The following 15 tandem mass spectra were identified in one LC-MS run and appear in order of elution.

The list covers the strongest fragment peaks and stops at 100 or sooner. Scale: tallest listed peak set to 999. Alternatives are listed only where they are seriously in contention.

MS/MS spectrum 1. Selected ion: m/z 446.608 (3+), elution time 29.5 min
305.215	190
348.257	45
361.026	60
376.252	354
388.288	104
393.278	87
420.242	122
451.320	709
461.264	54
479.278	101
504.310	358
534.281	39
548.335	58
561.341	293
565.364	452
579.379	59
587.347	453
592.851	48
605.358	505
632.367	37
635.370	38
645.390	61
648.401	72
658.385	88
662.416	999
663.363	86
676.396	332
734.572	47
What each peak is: intact tag 305.215, a1 348.257, b1 376.252, y1 451.320, b2 504.310, y2-NH3 548.335, y2 565.364, b3-H2O 587.347, b3 605.358, y3-NH3 645.390, a4 648.401, b4-H2O 658.385, y3 662.416, b4 676.396
Assignment: (tmtpro)-AQTAPNK(tmtpro) (confidence 99%)
Matched intensity: 80%
Protein's organism: Homo sapiens
Residues the ladder does not order: none

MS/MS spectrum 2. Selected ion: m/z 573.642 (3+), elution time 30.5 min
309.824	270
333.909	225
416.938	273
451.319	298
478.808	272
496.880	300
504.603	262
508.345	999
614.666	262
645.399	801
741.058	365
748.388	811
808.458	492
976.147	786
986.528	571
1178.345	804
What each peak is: y1 451.319, y2 508.345, y3 645.399, b4 748.388, y4 808.458
Assignment: (tmtpro)-SNNQYYHGK(tmtpro) (confidence 99%)
Matched intensity: 44%
Protein's organism: Homo sapiens
Residues the ladder does not order: S1-Q4

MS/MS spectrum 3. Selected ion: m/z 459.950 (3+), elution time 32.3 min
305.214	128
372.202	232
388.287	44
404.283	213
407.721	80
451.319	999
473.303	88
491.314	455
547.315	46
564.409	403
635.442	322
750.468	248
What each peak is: intact tag 305.214, b4²⁺ 372.202, b1 404.283, b5²⁺ 407.721, y1 451.319, b2-H2O 473.303, b2 491.314, y2 564.409, y3 635.442, y4 750.468
Assignment: (tmtpro)-VSHDAIK(tmtpro) (confidence 99%)
Matched intensity: 97%
Protein's organism: Homo sapiens
Residues the ladder does not order: none

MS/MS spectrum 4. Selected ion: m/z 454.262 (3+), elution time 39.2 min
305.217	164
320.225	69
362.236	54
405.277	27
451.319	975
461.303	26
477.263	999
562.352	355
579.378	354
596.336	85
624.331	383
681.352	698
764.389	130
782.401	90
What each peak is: intact tag 305.217, b1 362.236, y1 451.319, b2 477.263, y2-NH3 562.352, y2 579.378, a3 596.336, b3 624.331, b4 681.352, b5-H2O 764.389, b5 782.401
Assignment: (tmtpro)-GDFGTQK(tmtpro) (confidence 99%)
Matched intensity: 97%
Residues the ladder does not order: none

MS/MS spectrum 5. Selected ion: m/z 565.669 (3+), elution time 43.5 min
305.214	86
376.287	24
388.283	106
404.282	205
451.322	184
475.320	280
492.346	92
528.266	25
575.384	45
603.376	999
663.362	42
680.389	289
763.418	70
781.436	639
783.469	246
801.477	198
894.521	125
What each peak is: intact tag 305.214, a1 376.287, b1 404.282, y1 451.322, b2 475.320, int PTITD 528.266, a3 575.384, b3 603.376, y3-NH3 663.362, y3 680.389, y4 781.436, b5-H2O 783.469, b5 801.477, y5 894.521
Assignment: (tmtpro)-VAQPTITDNK(tmtpro) (confidence 99%)
Matched intensity: 93%
Protein's organism: Homo sapiens
Residues the ladder does not order: P4-T5, D8-N9

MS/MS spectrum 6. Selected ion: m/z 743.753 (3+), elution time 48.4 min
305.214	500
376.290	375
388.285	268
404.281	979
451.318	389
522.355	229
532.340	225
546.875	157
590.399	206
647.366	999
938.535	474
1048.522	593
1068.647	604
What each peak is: intact tag 305.214, a1 376.290, b1 404.281, y1 451.318, b2 532.340, b3 647.366, y5-NH3 938.535, b7 1048.522, y6 1068.647
Assignment: (tmtpro)-VQDSNAEILANYRK(tmtpro) (confidence 90%)
Matched intensity: 86%
Protein's organism: Homo sapiens
Residues the ladder does not order: S4-E7, L9-R13

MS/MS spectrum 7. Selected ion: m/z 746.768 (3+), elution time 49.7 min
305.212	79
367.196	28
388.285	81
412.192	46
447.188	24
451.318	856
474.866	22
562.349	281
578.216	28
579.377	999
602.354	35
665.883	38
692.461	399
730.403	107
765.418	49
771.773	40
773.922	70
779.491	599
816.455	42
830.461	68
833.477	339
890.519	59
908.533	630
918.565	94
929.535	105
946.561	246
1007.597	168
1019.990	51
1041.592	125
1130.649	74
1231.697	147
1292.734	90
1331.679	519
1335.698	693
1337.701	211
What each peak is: intact tag 305.212, y1 451.318, y2-NH3 562.349, y2 579.377, b10²⁺ 665.883, y3 692.461, b11²⁺ 730.403, b12²⁺ 773.922, y4 779.491, b5-NH3 816.455, b13²⁺ 830.461, b5 833.477, y5-H2O 890.519, y5 908.533, a6 918.565, b6-NH3 929.535, b6 946.561, y6 1007.597, b8 1130.649, b9 1231.697, y9 1292.734
Assignment: (tmtpro)-RSVGELPSTVESLQK(tmtpro) (confidence 99%)
Matched intensity: 74%
Protein's organism: Homo sapiens
Residues the ladder does not order: R1-E5, P7-S8

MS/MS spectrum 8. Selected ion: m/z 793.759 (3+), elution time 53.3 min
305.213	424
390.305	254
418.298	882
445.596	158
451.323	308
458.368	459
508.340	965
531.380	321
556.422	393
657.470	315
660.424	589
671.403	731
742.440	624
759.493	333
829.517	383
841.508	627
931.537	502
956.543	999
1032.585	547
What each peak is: intact tag 305.213, a1 390.305, b1 418.298, y1 451.323, y2 508.340, b2 531.380, b3 660.424, y3 671.403, y4 742.440, y5 841.508, y6 956.543
Assignment: (tmtpro)-LIERC(cam)GFQDDVAYGK(tmtpro) (confidence 99%)
Matched intensity: 69%
Protein's organism: Homo sapiens
Residues the ladder does not order: R4-D9

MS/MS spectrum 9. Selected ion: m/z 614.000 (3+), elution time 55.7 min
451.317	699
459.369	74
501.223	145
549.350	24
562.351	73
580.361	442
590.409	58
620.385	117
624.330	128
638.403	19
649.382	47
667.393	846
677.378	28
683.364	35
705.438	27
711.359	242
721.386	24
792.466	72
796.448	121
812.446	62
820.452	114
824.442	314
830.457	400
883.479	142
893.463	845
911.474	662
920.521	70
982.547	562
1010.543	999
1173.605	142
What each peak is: y1 451.317, b4 501.223, y2-H2O 562.351, y2 580.361, y3-H2O 649.382, y3 667.393, a6 683.364, b6 711.359, a7 796.448, y4-H2O 812.446, b7 824.442, y4 830.457, a8 883.479, b8-H2O 893.463, b8 911.474, a9 982.547, b9 1010.543, b10 1173.605
Assignment: (ac)-AC(cam)ARPLISVYSEK(tmtpro) (confidence 99%)
Matched intensity: 90%
Protein's organism: Homo sapiens
Residues the ladder does not order: A1-R4, P5-L6

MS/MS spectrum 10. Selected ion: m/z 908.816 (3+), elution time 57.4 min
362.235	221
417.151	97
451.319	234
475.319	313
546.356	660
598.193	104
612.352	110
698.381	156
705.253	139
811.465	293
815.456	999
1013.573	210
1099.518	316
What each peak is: b1 362.235, y1 451.319, b2 475.319, b3 546.356, y3 698.381, y4 811.465, b6 815.456
Assignment: (tmtpro)-GIAPGDERQC(cam)LPSLDLSC(cam)K(tmtpro) (confidence 90%)
Matched intensity: 75%
Protein's organism: Homo sapiens
Residues the ladder does not order: P4-D6, E7-D15, S17-C18

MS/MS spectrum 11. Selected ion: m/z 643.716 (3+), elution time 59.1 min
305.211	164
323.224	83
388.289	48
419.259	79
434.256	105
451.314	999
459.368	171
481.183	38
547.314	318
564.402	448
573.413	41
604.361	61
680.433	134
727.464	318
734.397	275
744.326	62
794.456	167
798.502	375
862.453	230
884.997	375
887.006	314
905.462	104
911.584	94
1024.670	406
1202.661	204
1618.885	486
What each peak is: intact tag 305.211, b1 434.256, y1 451.314, y2 564.402, y3 727.464, y4 798.502, b5 905.462, y5 911.584, y6 1024.670, b8 1202.661
Assignment: (tmtpro)-EERADLIAYLK(tmtpro) (confidence 99%)
Matched intensity: 53%
Protein's organism: Homo sapiens
Residues the ladder does not order: E2-D5

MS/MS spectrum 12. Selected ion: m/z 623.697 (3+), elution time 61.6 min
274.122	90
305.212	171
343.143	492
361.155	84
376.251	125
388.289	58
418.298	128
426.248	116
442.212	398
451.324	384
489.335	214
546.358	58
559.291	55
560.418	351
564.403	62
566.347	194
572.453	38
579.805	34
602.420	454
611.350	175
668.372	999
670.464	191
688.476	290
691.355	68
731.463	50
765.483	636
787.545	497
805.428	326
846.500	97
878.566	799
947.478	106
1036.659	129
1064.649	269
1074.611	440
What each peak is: intact tag 305.212, b1 376.251, y1 451.324, b2 489.335, b3 602.420, y2 611.350, y3 668.372, b4 765.483, y4 805.428, b5 878.566, b6 1064.649
Assignment: (tmtpro)-ALIYLWHGC(cam)K(tmtpro) (confidence 99%)
Matched intensity: 53%
Protein's organism: Homo sapiens
Residues the ladder does not order: none

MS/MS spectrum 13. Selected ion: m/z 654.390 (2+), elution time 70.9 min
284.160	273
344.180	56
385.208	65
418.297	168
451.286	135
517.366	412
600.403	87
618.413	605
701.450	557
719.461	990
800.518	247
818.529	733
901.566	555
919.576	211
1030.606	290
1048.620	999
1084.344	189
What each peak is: int TEI 344.180, b1 418.297, b2 517.366, b3-H2O 600.403, b3 618.413, b4-H2O 701.450, b4 719.461, b5-H2O 800.518, b5 818.529, b6-H2O 901.566, b6 919.576, b7-H2O 1030.606, b7 1048.620
Assignment: (tmtpro)-LVTTVTEIAG (confidence 99%)
Matched intensity: 90%
Protein's organism: Homo sapiens
Residues the ladder does not order: I8-G10

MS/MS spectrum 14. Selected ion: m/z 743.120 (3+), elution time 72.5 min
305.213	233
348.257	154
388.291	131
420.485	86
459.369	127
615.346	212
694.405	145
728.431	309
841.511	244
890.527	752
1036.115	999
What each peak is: intact tag 305.213, b2 615.346, y3 694.405, b3 728.431, b4 841.511, y5 890.527
Assignment: (tmtpro)-FYLLNIRLPVNEK(tmtpro) (confidence 90%)
Matched intensity: 56%
Protein's organism: Homo sapiens
Residues the ladder does not order: F1-Y2, N5-L8, P9-V10, N11-K13

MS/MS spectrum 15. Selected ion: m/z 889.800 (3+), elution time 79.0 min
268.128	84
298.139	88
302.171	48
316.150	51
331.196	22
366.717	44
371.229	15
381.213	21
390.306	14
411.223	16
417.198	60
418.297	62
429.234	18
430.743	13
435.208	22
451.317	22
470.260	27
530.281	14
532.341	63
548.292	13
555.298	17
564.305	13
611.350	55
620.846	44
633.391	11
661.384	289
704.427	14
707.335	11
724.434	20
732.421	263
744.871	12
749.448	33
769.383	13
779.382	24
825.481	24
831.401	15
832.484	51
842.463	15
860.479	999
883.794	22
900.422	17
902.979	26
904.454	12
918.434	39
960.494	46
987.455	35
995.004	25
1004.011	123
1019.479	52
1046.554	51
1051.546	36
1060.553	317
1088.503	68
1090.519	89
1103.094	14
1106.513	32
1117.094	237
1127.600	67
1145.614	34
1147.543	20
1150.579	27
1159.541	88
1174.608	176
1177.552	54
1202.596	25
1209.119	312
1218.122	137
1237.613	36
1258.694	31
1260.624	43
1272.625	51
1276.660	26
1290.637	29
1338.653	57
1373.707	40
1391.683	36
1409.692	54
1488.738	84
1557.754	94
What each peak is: int DSL-H2O 298.139, y3-H2O 302.171, int DSL 316.150, a1 390.306, y4-H2O 417.198, b1 418.297, int DSLI 429.234, y4 435.208, int PSTIA 470.260, y5-H2O 530.281, b2 532.341, y5 548.292, a3 633.391, b3 661.384, a4 704.427, b4 732.421, a5 832.484, b5-H2O 842.463, b5 860.479, precursor-H2O³⁺ 883.794, b14²⁺ 902.979, y17²⁺ 904.454, b15²⁺ 960.494, b16-H2O²⁺ 995.004, b16²⁺ 1004.011, b17-H2O²⁺ 1051.546, b17²⁺ 1060.553, b18²⁺ 1117.094, b8-H2O 1127.600, b8 1145.614, y10 1150.579, b19²⁺ 1174.608, b20-H2O²⁺ 1209.119, b20²⁺ 1218.122, y11 1237.613, b9 1258.694, y12 1338.653, y13-H2O 1391.683, y13 1409.692
Assignment: (tmtpro)-LNEAQPSTIATSMRDSLIDSLT (confidence 99%)
Matched intensity: 73%
Protein's organism: Homo sapiens
Residues the ladder does not order: P6-T8, M13-R14, L21-T22

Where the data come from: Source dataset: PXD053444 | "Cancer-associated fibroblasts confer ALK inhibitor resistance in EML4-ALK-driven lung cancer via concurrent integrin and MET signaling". The analysed material came from Homo sapiens. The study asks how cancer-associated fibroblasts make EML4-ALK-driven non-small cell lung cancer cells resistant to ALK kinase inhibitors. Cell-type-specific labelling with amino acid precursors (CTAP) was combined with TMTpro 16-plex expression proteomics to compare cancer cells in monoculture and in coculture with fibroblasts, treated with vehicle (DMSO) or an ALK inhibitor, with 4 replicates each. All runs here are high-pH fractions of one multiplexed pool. Urea lysis, reduction/alkylation, Lys-C digestion, TMTpro 16-plex labelling, pooling, high-pH reversed-phase fractionation into 24 concatenated fractions; nanoLC C18 120-min gradient, Q Exactive HF-X, top-20 DDA. Sample details: run type: fraction series; extract: whole proteome (no phospho-enrichment); tmt channels: vehicle (DMSO) or ALK inhibitor (AL1), monoculture or coculture with fibroblasts, 4 replicates each; fraction: 15.